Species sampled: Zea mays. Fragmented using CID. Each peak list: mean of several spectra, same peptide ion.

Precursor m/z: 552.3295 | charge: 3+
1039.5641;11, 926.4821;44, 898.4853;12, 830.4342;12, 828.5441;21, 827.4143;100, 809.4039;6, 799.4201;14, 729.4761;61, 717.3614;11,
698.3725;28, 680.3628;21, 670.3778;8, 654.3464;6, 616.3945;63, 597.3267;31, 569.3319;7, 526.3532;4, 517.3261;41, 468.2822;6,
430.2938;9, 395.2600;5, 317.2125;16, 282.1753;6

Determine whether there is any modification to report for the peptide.
No.

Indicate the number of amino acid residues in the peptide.
15 residues.

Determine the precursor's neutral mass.
Mass (neutral) 1653.967 Da, computed as (m/z − 1.00728) × 3.

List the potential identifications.
1) IRPTETEVLVSILGK (99%)

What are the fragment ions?
  317.2125 y3
  430.2938 y4
  468.2822 b4
  517.3261 y5
  569.3319 a5
  597.3267 b5
  616.3945 y6
  670.3778 a6
  680.3628 b6-H2O
  698.3725 b6
  729.4761 y7
  799.4201 a7
  809.4039 b7-H2O
  827.4143 b7
  828.5441 y8
  898.4853 a8
  926.4821 b8
  1039.5641 b9

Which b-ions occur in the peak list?
b4, b5, b6, b7, b8 and b9.

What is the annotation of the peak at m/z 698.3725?
The peak at m/z 698.3725 is assigned to b6, which represents the first 6 residues (IRPTET), charge 1+.